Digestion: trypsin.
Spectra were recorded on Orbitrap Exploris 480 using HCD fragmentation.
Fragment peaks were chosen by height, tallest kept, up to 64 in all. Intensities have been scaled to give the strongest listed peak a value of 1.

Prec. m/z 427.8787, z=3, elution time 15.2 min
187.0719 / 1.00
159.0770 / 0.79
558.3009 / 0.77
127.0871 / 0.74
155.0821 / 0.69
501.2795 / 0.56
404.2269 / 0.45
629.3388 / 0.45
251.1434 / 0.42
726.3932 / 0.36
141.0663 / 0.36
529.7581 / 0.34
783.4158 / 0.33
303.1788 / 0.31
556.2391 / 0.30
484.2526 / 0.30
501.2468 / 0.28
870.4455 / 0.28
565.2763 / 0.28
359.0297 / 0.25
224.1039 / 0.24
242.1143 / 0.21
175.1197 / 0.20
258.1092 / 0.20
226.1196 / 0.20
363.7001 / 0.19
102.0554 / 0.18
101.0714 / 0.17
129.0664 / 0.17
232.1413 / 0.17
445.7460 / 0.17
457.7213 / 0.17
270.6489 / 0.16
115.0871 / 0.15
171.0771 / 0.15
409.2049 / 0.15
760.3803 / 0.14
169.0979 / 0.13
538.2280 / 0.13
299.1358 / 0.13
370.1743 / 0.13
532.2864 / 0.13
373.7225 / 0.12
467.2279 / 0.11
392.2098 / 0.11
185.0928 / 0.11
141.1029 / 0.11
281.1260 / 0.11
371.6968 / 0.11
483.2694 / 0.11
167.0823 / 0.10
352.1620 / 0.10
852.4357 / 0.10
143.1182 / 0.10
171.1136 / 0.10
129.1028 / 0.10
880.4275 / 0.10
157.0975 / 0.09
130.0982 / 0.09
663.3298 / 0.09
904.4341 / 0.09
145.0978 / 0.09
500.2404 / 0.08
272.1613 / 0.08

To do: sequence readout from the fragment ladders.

The precursor is at m/z 427.8787, its charge is 3+, and its neutral mass is 1280.614 Da.

From a start of water plus a proton (19.018), the y ions read from the C-terminal end:
y1 175.1197: +156.1019 = R
y(n) 303.1788: +128.0591 = possibly Q, or A + G (order not shown)
y(n) 404.2269: +101.0481 = T
y(n) 501.2795: +97.0526 = P
y(n) 558.3009: +57.0214 = G
y(n) 629.3388: +71.0379 = A
y(n) 726.3932: +97.0544 = P
y(n) 783.4158: +57.0226 = G
y(n) 870.4455: +87.0297 = S
Remainder from the last y ion to MH+: 411.18 = an unresolved gap

b fragments, read from the N-terminus, starting with one proton (1.007):
b(n) 187.0719: +186.0646 = possibly W, or A + D, or E + G (order not shown)
b(n) 258.1092: +71.0373 = A
b(n) 556.2391: +298.1299 = an unresolved gap

Across the two ladders, b 258.1092 to the complement of y 870.4455: 154.07 = possibly G + P (order not shown)

Reading, N- to C-terminus: <gap 186.0646>A<gap 154.07>SGPAGPT<gap 128.0591>R (unresolved stretches are given as masses).

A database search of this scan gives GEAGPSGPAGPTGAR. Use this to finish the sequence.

- GE: calculated 186.064, observed 186.0646
- GP: calculated 154.074, observed 154.07
- GA: calculated 128.059, observed 128.0591
The peptide's calculated mass is 1280.611 Da.

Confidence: almost certain, 99%
Ions assigned: 175.1197 [y1+], 303.1788 [y3+], 404.2269 [y4+], 501.2795 [y5+], 251.1434 [y5++], 558.3009 [y6+], 629.3388 [y7+], 726.3932 [y8+], 363.7001 [y8++], 783.4158 [y9+], 392.2098 [y9++], 870.4455 [y10+], 484.2526 [y11++], 187.0719 [b2+], 258.1092 [b3+], 556.2391 [b7+], 483.2694 [y5-H2O+], 270.6489 [y6-H2O++], 852.4357 [y10-H2O+], 538.2280 [b7-H2O+], 159.0770 [a2+], 101.0714 [internal AG-CO], 127.0871 [internal GP-CO], 129.0664 [internal AG], 141.1029 [internal PA-CO], 155.0821 [internal GP], 157.0975 [internal PS-CO], 167.0823 [internal PS-H2O], 169.0979 [internal PA], 185.0928 [internal PS], 224.1039 [internal GPS-H2O], 226.1196 [internal AGP], 242.1143 [internal GPS], 299.1358 [internal GPSG], 467.2279 [internal PSGPAG], 102.0554 [imm(E)]